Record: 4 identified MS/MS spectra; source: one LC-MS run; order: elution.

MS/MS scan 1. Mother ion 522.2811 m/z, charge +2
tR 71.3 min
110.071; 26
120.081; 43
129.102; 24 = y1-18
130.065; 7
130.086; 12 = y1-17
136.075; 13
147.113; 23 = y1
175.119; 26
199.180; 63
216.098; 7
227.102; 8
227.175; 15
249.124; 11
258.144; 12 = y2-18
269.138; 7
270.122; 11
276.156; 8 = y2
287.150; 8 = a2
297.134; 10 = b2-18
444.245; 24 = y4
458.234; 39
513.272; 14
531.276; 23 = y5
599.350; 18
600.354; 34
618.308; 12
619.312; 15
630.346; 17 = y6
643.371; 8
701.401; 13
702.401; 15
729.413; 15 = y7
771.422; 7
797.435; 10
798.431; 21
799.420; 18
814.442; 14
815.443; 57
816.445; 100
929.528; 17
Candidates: {"QWVVSPAEK": "99%"}

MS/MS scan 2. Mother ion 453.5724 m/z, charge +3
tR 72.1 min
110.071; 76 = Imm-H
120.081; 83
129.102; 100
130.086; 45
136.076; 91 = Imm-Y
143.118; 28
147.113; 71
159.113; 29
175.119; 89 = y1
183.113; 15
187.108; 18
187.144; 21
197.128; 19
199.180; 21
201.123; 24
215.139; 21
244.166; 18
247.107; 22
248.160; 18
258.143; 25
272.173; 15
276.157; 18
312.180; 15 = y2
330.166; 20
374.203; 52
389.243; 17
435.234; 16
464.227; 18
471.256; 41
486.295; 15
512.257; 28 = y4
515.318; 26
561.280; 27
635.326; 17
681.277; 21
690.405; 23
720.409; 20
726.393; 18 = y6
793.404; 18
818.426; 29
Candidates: {"LQEVYTLAEHR": "90%"}

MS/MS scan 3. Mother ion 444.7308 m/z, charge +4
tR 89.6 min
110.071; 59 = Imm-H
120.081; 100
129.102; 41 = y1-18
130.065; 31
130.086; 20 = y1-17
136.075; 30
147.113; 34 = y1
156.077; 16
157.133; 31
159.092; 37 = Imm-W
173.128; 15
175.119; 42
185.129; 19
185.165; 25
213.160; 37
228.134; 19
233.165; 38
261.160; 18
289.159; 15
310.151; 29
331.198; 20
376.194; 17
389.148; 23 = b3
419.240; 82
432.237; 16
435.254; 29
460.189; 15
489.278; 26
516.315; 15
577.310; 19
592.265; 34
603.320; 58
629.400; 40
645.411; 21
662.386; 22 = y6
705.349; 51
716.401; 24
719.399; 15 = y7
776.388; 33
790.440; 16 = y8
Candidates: {"IC(cam)DIAINWAGGLHHAK": "90%"}

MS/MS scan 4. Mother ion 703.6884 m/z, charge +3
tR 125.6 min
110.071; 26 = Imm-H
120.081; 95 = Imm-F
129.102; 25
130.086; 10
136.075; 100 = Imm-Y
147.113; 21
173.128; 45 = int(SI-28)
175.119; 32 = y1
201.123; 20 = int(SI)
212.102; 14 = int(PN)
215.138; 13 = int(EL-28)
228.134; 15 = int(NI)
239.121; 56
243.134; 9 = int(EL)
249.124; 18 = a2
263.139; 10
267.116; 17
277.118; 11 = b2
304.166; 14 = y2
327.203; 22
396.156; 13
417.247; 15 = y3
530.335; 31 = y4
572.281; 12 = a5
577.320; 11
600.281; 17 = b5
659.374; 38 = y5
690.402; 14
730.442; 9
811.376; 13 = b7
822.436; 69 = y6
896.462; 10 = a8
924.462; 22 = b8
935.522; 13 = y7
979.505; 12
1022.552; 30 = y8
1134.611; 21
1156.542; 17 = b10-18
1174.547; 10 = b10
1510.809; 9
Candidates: {"FESVHPNIYSIYELLER": "90%"}

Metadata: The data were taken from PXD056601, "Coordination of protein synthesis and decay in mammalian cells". The specimen is from Mus musculus. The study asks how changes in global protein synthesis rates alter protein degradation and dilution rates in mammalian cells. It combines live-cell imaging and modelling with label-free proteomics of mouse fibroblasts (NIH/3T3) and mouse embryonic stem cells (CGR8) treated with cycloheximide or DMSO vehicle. Cleaved with trypsin. The spectra come from Orbitrap Exploris 480, and fragmentation was by HCD.